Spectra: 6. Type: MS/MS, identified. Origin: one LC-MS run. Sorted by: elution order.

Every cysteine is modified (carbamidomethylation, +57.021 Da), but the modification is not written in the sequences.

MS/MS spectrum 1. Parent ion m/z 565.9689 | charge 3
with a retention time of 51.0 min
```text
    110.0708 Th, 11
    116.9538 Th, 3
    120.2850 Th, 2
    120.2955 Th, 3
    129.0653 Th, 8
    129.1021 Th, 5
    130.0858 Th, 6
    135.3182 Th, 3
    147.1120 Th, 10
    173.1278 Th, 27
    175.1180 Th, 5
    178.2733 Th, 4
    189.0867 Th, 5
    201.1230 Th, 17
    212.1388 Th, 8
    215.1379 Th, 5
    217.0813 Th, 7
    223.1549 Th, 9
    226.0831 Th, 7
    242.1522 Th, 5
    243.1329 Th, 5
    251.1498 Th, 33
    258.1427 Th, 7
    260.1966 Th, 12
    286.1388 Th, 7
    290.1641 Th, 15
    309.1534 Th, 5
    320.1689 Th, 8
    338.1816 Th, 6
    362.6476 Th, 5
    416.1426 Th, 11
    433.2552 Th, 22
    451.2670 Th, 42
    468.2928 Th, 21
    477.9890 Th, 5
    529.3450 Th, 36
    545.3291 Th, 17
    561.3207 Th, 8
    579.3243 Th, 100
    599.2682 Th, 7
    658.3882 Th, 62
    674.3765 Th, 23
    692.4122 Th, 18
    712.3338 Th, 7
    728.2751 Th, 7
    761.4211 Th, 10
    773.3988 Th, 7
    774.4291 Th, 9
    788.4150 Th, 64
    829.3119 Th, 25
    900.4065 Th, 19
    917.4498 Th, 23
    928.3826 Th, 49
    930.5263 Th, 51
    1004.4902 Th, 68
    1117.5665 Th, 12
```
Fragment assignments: 147.1120: y1 +K, 260.1966: y2 +I, 545.3291: y5 +GDI, 674.3765: y6 +E, 788.4150: y7 +N, 917.4498: y8 +E, 1004.4902: y9 +S, 1117.5665: y10 +L, 251.1498: b2 +HL, 338.1816: b3 +S, 451.2670: b4 +I, 579.3243: b5 +Q, 290.1641: b5^2, 692.4122: b6 +L, 129.1021: y1-18, 130.0858: y1-17, 320.1689: b3-18, 433.2552: b4-18, 561.3207: b5-18, 761.4211: b7-18, 223.1549: a2, 173.1278: internal LS-28, 189.0867: internal SE-28, 201.1230: internal LS, 217.0813: internal SE, 286.1388: internal GDI, 416.1426: internal NEGD, 110.0708: imm(H)
Candidates, best first: {"HLSIQLSENEGDIIK": "99%"}

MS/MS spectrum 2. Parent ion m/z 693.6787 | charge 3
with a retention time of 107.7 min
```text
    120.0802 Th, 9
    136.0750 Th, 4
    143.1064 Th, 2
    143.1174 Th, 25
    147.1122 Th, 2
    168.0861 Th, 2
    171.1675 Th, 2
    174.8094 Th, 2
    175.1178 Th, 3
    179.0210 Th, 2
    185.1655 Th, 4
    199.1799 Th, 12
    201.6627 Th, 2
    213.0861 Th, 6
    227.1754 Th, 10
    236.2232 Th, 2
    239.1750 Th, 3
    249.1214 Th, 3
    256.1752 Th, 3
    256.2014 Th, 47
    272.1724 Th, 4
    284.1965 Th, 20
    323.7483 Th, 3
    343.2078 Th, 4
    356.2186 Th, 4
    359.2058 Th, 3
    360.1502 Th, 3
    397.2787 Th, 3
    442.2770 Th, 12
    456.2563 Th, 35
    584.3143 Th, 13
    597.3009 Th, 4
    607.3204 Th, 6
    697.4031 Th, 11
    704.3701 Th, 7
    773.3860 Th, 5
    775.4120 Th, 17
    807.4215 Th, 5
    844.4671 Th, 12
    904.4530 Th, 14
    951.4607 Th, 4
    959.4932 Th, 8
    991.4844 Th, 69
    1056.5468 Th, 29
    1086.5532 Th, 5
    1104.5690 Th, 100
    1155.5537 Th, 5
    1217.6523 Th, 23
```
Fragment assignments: 175.1178: y1 +R, 359.2058: y3 +PS, 456.2563: y4 +P, 584.3143: y5 +Q, 697.4031: y6 +I, 844.4671: y7 +F, 959.4932: y8 +D, 1056.5468: y9 +P, 227.1754: b2 +LL, 356.2186: b3 +E, 199.1799: a2, 120.0802: imm(F), 136.0750: imm(Y)
Candidates, best first: {"LLEFYDQNPDFIQPPSR": "99%"}

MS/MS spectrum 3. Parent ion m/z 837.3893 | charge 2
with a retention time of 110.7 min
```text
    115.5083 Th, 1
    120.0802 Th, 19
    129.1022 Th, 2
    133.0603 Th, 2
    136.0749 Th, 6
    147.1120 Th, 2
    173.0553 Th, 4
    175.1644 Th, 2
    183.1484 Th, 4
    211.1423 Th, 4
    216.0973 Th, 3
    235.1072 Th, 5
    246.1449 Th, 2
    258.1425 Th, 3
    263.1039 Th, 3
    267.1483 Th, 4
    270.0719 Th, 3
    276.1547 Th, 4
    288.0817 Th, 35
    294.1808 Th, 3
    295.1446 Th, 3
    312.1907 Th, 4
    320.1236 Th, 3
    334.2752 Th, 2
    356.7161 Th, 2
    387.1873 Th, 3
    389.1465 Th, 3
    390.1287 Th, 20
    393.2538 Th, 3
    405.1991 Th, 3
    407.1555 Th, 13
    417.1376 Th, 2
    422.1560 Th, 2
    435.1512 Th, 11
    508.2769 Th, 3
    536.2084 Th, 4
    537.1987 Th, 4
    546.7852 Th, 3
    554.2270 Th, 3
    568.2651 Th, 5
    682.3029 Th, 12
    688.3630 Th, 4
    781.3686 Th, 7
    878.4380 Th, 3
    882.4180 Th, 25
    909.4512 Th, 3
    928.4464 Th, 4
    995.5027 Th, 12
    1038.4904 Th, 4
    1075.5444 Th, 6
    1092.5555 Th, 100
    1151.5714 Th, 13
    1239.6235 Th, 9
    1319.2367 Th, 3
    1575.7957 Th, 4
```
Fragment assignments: 147.1120: y1 +K, 276.1547: y2 +E, 405.1991: y3 +E, 568.2651: y4 +Y, 682.3029: y5 +N, 781.3686: y6 +V, 882.4180: y7 +T, 995.5027: y8 +L, 1092.5555: y9 +P, 546.7852: y9^2, 1239.6235: y10 +F, 173.0553: b2 +DG, 288.0817: b3 +D, 435.1512: b4 +F, 129.1022: y1-18, 258.1425: y2-18, 387.1873: y3-18, 270.0719: b3-18, 417.1376: b4-18, 407.1555: a4, 183.1484: internal PL-28, 211.1423: internal PL, 235.1072: internal DF-28, 263.1039: internal DF, 267.1483: internal FF-28, 294.1808: internal PLT-18, 295.1446: internal FF, 312.1907: internal PLT, 320.1236: internal GDF, 422.1560: internal YEE, 688.3630: internal PLTVNY, 120.0802: imm(F), 136.0749: imm(Y)
Candidates, best first: {"DGDFFPLTVNYEEK": "99%"}

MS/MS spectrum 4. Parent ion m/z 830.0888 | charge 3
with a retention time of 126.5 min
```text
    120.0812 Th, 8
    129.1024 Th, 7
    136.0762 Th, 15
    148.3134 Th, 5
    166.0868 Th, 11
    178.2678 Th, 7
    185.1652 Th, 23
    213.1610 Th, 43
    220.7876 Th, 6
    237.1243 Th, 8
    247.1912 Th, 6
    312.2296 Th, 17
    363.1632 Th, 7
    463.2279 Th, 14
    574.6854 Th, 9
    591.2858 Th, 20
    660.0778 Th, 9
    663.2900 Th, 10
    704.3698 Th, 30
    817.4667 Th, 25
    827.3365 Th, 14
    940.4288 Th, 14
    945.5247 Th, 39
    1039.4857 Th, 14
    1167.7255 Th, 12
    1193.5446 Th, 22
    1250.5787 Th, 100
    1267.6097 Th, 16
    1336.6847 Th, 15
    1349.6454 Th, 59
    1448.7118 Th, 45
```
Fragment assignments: 463.2279: y5, 591.2858: y6 +Q, 704.3698: y7 +I, 817.4667: y8 +L, 945.5247: y9 +Q, 1336.6847: y12 +DYL, 827.3365: b7, 940.4288: b8 +I, 1039.4857: b9 +V, 1267.6097: b11 +ID, 1250.5787: b11-17, 185.1652: internal IV-28, 213.1610: internal IV, 136.0762: imm(Y)
Candidates, best first: {"QEHGLDM[Oxidation]IVIDYLQLIQGSGSR": "90%"}

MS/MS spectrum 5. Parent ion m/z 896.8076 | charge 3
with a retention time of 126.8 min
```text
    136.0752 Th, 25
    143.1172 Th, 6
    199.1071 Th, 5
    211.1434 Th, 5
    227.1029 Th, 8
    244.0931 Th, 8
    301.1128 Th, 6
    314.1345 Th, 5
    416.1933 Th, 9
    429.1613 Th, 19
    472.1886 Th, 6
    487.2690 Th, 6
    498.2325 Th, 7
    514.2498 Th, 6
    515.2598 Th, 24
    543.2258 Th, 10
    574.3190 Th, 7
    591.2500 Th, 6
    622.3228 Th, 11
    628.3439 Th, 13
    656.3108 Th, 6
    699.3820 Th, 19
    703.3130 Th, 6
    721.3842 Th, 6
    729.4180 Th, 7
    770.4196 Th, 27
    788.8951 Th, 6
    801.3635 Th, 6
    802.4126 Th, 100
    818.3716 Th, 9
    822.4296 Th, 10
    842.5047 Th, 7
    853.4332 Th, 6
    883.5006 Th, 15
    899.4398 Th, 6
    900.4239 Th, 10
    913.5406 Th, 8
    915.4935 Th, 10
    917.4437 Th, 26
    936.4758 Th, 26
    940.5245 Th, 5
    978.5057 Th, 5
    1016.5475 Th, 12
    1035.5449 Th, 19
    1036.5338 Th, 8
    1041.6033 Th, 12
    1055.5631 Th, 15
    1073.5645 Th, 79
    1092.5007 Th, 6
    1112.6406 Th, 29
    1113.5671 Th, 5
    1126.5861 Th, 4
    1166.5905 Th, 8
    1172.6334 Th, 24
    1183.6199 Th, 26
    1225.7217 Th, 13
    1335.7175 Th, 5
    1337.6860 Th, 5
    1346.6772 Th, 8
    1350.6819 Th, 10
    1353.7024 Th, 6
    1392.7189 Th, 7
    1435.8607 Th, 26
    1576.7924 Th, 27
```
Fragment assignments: 574.3190: y5, 802.4126: y7 +PM, 915.4935: y8 +L, 1016.5475: y9 +T, 1073.5645: y10 +G, 1172.6334: y11 +V, 1392.7189: y13 +GY, 940.5245: b10, 1055.5631: y10-18, 143.1172: a2, 301.1128: internal NEG, 416.1933: internal PGFN, 472.1886: internal PMNE, 515.2598: internal PGFNV, 543.2258: internal PMNEA, 628.3439: internal PGFNVI, 656.3108: internal PMNEAL, 136.0752: imm(Y)
Candidates, best first: {"AVPGFNVIAAINEGYVGTLPMNEALK": "90%"}
Likely interfering peptide: TLM[Oxidation]NDLNVPVPESDIVNTVEQAFK, 3+, precursor 897.12. Ions: 622.3228: y5, 721.3842: y6, 818.3716: b7, 822.4296: y7, 917.4437: b8, 936.4758: y8, 1035.5449: y9, 1113.5671: b10, 1350.6819: y12, 1576.7924: y14

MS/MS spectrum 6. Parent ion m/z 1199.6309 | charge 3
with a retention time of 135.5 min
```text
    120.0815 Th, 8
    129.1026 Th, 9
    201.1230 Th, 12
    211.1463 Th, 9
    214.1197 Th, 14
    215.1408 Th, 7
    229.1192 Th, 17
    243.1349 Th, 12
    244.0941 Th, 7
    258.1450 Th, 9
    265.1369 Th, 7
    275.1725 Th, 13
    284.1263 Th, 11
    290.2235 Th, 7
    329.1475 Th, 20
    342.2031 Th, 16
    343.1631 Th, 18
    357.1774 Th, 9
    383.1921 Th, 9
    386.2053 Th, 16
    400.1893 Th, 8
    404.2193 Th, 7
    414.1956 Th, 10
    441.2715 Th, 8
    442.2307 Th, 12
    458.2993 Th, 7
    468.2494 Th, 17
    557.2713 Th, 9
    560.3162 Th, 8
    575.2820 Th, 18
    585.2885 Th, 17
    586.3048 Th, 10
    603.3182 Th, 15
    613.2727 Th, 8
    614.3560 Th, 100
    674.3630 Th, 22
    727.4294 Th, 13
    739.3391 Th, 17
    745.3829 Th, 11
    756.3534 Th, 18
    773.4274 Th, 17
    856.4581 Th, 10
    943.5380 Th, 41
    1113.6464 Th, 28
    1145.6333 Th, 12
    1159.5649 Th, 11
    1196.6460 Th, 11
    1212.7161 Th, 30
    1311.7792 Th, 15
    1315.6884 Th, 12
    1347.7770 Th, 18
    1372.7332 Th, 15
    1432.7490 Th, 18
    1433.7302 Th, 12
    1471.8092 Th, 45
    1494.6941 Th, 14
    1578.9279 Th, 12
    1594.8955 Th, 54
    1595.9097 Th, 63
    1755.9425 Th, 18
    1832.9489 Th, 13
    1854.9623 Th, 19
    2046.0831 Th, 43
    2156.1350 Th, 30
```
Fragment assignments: 275.1725: y2 +QK, 404.2193: y3 +E, 614.3560: y5 +PL, 727.4294: y6 +L, 1471.8092: y12, 214.1197: b3 +GGV, 329.1475: b4 +D, 442.2307: b5 +L, 756.3534: b8 +ANE, 129.1026: y1-18, 258.1450: y2-17, 386.2053: y3-18, 2156.1350: y18-17, 739.3391: b8-17, 342.2031: internal EVL, 343.1631: internal NEV, 357.1774: internal IDQ, 441.2715: internal VLEV, 468.2494: internal PLEQ, 745.3829: internal PLYELE, 120.0815: imm(F)
Candidates, best first: {"GGVDLANEVLEVIDQPNSFKPLYELELPLEQK": "90%"}

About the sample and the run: Species of origin: Staphylococcus aureus. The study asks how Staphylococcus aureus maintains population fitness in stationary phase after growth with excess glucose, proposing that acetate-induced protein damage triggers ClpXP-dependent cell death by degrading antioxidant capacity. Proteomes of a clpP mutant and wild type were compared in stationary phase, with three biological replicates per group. Protease used: trypsin. The instrument used was Orbitrap Fusion Lumos.